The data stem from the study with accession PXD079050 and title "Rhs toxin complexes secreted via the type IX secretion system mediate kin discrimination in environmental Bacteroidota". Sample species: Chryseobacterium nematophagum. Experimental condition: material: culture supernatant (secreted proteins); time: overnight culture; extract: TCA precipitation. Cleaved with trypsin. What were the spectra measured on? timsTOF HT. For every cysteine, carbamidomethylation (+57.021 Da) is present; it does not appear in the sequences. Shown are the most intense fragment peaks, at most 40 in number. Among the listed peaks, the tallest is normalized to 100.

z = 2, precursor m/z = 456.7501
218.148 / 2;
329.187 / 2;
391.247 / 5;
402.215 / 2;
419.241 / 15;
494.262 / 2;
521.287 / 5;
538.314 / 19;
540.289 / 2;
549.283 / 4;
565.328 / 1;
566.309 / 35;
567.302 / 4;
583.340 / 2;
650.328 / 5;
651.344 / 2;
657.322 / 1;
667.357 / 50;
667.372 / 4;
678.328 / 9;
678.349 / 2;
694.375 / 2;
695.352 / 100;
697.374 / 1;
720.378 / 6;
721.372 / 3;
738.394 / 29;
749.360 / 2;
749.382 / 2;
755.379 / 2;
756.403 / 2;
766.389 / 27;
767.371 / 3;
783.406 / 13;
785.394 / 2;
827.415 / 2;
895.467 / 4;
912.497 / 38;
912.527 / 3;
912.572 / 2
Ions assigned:
218.148  y2 +AK
494.262  y4 +FE
657.322  y5 +Y
419.241  b3 +RVY
566.309  b4 +F
695.352  b5 +E
766.389  b6 +A
402.215  b3-17
549.283  b4-17
678.328  b5-17
749.360  b6-17
391.247  a3
538.314  a4
667.357  a5
738.394  a6
912.497  p
Putative peptide: RVYFEAK
Confidence in the match: 99%
PTMs: none | Elemental formula: C43H65N11O11 | Error: -0.9 ppm | Share of listed intensity explained: 82% | Bonds covered: 5 of 6